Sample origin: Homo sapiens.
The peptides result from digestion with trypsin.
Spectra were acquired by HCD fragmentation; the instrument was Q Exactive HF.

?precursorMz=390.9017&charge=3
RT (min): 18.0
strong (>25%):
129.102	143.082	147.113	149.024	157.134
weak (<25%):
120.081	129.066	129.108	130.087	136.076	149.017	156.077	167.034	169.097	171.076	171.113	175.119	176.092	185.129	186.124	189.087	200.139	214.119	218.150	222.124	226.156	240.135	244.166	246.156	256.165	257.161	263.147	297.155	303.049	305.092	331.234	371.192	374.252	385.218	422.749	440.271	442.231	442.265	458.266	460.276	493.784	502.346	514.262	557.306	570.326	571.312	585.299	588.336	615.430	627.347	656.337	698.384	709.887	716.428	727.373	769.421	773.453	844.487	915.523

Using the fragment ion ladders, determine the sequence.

The precursor appears at m/z 390.9017 with charge 3+; its neutral mass is 1169.683 Da.

Reading the y ions from the C-terminus, with water plus a proton (19.018) as the start:
y1 147.113: +128.095 = K
y2 218.150: +71.037 = A
y3 331.234: +113.084 = L/I
y4 460.276: +129.042 = E
y5 588.336: +128.060 = Q
y6 716.428: +128.092 = K
y7 773.453: +57.025 = G
y8 844.487: +71.034 = A
y9 915.523: +71.036 = A
Last y ion to whole peptide (MH+): 255.17 = possibly R + V

Reading from the N-terminal end, the b series starts at a proton (1.007):
b2 185.129: +184.122 = possibly A + L/I
b3 256.165: +71.036 = A

From these steps alone: {184.122}AAAGKQELAK. L stands for leucine or isoleucine, which have the same mass.

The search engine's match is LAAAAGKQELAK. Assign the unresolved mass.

LA weighs 184.121, for the gap of 184.122.
Whole peptide: calculated 1169.677 Da, measured 1169.683.

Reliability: almost certain, 99%
Peak assignments: 147.113 -> y1 +K | 218.150 -> y2 +A | 331.234 -> y3 +L | 460.276 -> y4 +E | 588.336 -> y5 +Q | 716.428 -> y6 +K | 773.453 -> y7 +G | 844.487 -> y8 +A | 422.749 -> y8++ | 915.523 -> y9 +A | 458.266 -> y9++ | 493.784 -> y10++ +A | 185.129 -> b2 +LA | 256.165 -> b3 +A | 129.102 -> y1-H2O | 130.087 -> y1-NH3 | 200.139 -> y2-H2O | 442.265 -> y4-H2O | 570.326 -> y5-H2O | 571.312 -> y5-NH3 | 157.134 -> a2 | 214.119 -> int. AAA | 257.161 -> int. AGK | 371.192 -> int. QEL | 385.218 -> int. AGKQ | 442.231 -> int. QELA